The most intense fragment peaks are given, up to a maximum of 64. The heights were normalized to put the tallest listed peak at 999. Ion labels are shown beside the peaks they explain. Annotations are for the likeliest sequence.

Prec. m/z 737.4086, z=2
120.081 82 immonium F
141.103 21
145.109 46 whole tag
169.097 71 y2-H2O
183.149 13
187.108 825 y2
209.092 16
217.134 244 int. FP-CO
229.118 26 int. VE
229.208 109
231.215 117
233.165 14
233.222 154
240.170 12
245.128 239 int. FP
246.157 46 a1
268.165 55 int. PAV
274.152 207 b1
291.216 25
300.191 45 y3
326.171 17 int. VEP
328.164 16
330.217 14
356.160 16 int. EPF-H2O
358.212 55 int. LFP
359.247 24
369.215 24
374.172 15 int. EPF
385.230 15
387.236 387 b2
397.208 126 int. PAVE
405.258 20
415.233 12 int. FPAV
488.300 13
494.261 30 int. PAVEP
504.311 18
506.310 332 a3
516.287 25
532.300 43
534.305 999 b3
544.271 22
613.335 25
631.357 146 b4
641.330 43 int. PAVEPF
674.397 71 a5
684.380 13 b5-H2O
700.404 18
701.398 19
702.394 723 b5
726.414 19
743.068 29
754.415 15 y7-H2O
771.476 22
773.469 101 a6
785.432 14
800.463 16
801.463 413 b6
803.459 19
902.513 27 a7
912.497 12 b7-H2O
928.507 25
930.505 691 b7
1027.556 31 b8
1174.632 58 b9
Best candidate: (itraq4)-ELFPAVEPFLPA
P(correct): 99%
Other possibilities: none
Modifications: an iTRAQ 4-plex tag on the N-terminus; Formula: C70[13C]3H108N13[15N]O18; Error: -0.7 ppm; Cleavages seen: 10 of 11; Neutral mass: 1472.803 Da; Order not fixed by the main ion series: P11-A12

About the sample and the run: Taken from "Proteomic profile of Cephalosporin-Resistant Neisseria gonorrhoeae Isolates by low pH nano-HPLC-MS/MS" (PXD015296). Source organism: Neisseria gonorrhoeae. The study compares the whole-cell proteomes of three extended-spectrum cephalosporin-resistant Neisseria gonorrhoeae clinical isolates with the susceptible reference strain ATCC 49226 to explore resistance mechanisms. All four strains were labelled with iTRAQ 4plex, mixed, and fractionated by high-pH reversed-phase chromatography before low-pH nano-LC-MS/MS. Conditions of this sample: material: cells; medium: GC agar; time: 20 h growth; extract: whole-cell lysate, tryptic peptides; itraq channels: reference strain ATCC 49226 (114) and three cephalosporin-resistant clinical isolates (115, 116, 117). Protease for the digest: trypsin. Analysis was carried out on Q Exactive.